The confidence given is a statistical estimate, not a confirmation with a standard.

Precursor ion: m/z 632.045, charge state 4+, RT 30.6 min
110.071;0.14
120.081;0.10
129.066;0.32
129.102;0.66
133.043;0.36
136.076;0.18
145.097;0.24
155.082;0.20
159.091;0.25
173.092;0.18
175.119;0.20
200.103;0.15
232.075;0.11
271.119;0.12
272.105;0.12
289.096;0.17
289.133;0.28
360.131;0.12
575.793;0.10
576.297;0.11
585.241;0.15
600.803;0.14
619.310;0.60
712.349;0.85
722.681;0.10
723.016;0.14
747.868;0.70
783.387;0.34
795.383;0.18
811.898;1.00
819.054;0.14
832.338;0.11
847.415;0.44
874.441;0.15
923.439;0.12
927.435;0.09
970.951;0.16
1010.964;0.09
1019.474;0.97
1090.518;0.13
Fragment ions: 175.12: y1+ +R, 585.24: y4+ +C(+57.02)SY, 795.38: y6+ +PL, 923.44: y8+ +GA, 575.79: y10++ +AR, 619.31: y11++ +S, 712.35: y12++ +W, 747.87: y13++ +A, 783.39: y14++ +A, 811.90: y15++ +G, 847.42: y16++ +A, 927.44: y17++ +C(+57.02), 1019.47: y19++ +PS, 722.68: y20+++ +K, 129.07: b2+ +AG, 200.10: b3+ +A, 360.13: b4+ +C(+57.02), 832.34: b8+, 1010.96: y19-NH3++, 232.08: AC(+57.02) internal, 289.10: GAC(+57.02) internal, 289.13: C(+57.02)K internal, 133.04: imm(C(cam)), 136.08: imm(Y), 159.09: imm(W), 576.30: y10++ M+1, 723.02: y20+++ M+1
Top candidate: AGAC(+57.02)KPSC(+57.02)AGAAWSARGAPLC(+57.02)SYR, 99%
Elemental formula: C105H165N35O32S3 | Matched intensity: 77% | Measured neutral mass: 2524.151 Da | Residues whose order the peaks leave open: A1-G2, P6-S7, A15-R16, G17-A18, P19-L20, C21-Y23

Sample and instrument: Sample details: run type: standard. The technique used to fragment the peptides was HCD. Sample: chemically synthesised peptides.